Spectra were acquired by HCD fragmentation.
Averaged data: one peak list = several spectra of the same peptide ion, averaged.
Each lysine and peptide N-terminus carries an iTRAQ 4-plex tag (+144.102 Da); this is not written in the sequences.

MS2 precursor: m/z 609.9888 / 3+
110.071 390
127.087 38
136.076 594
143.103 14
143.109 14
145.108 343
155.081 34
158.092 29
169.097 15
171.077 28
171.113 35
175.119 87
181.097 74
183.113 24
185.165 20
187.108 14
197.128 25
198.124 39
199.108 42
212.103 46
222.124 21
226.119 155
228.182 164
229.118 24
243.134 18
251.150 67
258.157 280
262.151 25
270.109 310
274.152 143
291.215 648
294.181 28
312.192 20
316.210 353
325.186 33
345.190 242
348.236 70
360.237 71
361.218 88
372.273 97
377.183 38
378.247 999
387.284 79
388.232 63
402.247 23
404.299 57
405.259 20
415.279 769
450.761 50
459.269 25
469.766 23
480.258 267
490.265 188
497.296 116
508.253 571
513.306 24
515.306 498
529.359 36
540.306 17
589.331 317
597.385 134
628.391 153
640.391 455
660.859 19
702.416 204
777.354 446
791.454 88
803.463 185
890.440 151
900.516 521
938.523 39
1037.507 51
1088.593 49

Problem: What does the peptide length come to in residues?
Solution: Residue count: 13.

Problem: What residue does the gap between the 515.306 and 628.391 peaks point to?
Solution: Here the gap is 113.085, a match for leucine or isoleucine (L/I) with its residue mass of 113.084.

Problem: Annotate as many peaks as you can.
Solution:
291.215,y1 +K
378.247,y2 +S
515.306,y3 +H
258.157,y3 2+
628.391,y4 +I
791.454,y5 +Y
938.523,y6 +F
469.766,y6 2+
660.859,y10 2+
274.152,b1 +E
345.190,b2 +A
508.253,b3 +Y
777.354,b6 +PGD
890.440,b7 +I
1037.507,b8 +F
360.237,y2-H2O
361.218,y2-NH3
497.296,y3-H2O
480.258,a3
127.087,internal PG-CO
155.081,internal PG
229.118,internal DI
251.150,internal IH
270.109,internal PGD
110.071,imm H
136.076,imm Y
145.108,whole tag

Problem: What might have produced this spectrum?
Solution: EAYPGDIFYIHSK (99%)

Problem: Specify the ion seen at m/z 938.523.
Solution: The signal at m/z 938.523 is annotated y6: the last 6 residues (FYIHSK), charge 1+.

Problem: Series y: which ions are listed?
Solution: y1, y2, y3, y4, y5, y6 and y10.